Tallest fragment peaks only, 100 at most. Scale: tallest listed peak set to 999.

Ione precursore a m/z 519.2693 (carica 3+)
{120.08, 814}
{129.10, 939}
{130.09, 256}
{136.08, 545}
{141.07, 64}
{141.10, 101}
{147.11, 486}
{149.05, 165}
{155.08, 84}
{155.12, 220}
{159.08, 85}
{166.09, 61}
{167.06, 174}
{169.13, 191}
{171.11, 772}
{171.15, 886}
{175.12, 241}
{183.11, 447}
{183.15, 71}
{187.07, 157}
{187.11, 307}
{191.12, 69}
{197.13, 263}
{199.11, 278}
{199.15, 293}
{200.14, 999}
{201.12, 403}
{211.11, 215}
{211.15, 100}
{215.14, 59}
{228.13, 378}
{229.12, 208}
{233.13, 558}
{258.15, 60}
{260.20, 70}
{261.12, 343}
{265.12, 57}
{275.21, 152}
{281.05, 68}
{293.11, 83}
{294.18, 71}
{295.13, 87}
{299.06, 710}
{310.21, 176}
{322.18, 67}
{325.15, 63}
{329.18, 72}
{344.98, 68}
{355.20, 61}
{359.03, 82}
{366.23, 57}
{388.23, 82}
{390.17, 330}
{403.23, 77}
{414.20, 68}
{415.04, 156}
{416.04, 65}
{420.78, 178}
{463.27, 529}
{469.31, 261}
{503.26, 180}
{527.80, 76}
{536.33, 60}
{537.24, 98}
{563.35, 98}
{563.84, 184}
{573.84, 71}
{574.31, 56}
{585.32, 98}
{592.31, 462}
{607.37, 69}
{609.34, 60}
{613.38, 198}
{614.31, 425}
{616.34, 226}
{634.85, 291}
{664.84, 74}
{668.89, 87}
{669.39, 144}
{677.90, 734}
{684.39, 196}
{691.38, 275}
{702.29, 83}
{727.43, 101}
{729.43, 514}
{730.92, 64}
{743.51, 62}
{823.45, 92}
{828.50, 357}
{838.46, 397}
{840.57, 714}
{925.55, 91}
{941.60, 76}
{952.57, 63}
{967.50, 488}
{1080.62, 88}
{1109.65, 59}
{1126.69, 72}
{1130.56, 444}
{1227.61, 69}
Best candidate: NLTPYEFVEGMKK
Estimated probability: 99%
Mods: none
Elemental formula: C71H110N16O21S
Monoisotopic mass: 1554.7752 Da
Error: +7.0 ppm
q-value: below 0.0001
Observed mass: 1554.786 Da
Fragment assignments:
mz,ion
147.11,y1
275.21,y2
463.27,y4
592.31,y5
691.38,y6
838.46,y7
967.50,y8
1130.56,y9
1227.61,y10
614.31,y10(2+)
664.84,y11(2+)
228.13,b2
329.18,b3
129.10,y1-18
130.09,y1-17
211.11,b2-17
200.14,a2
390.17,int(PYE)
537.24,int(PYEF)
120.08,immonium F
136.08,immonium Y

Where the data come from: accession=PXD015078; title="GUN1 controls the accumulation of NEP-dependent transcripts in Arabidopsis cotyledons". Derived from Arabidopsis thaliana. Experimental condition: strain: Col-0; genotype: wild type; material: seedlings (cotyledons); treatment: lincomycin; time: 6 days after sowing; extract: soluble protein fraction. Digestion of the proteins employed trypsin. Mass spectrometer used: Q Exactive.